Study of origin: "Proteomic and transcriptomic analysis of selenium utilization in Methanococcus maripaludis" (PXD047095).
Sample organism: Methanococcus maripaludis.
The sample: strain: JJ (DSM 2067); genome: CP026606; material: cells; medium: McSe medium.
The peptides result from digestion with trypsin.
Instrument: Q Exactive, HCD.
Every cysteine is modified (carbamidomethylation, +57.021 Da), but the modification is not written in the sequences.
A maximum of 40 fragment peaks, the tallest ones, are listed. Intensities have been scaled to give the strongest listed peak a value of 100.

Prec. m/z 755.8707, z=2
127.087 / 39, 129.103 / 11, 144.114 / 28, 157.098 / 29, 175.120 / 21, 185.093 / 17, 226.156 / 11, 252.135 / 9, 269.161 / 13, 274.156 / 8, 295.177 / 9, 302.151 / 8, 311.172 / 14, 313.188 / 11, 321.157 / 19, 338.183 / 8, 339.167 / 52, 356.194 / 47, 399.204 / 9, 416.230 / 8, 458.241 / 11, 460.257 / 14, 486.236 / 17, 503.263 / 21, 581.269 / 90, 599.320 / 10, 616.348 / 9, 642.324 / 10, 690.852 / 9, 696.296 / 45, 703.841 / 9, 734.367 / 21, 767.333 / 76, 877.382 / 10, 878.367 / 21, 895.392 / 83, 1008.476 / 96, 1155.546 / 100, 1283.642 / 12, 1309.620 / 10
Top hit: unknown